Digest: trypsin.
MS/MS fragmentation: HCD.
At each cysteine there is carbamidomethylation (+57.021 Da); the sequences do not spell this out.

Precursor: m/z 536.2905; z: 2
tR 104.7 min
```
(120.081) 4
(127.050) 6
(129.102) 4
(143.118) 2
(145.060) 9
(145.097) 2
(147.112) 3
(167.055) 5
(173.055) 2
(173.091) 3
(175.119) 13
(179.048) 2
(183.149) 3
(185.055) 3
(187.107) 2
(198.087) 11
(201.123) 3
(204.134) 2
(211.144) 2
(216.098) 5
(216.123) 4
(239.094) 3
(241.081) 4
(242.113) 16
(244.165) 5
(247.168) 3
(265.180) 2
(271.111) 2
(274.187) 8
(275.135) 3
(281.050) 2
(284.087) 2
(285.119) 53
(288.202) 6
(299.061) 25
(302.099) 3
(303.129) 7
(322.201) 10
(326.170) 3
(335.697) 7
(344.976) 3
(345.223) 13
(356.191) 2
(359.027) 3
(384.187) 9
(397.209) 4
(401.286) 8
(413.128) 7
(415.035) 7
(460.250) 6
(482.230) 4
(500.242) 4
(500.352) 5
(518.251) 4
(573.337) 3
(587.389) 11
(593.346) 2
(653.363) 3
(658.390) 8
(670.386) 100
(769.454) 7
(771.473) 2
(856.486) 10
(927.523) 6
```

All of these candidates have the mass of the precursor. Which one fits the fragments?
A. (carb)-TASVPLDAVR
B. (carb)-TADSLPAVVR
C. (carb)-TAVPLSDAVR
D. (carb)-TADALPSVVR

Answer: A
Per candidate, the matched b and y ions number 13 for A, 6 for B, 8 for C and 6 for D.

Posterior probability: 0.99
Fragment assignments:
145.060,b1
175.119,y1
183.149,int. PL-CO
187.107,int. SV
198.087,b2-H2O
211.144,int. PL
216.098,b2
274.187,y2
275.135,a3
285.119,b3-H2O
303.129,b3
326.170,int. PLD
335.697,y6++
345.223,y3
384.187,b4-H2O
397.209,int. PLDA
460.250,y4
573.337,y5
653.363,y6-NH3
670.386,y6
769.454,y7
856.486,y8
927.523,y9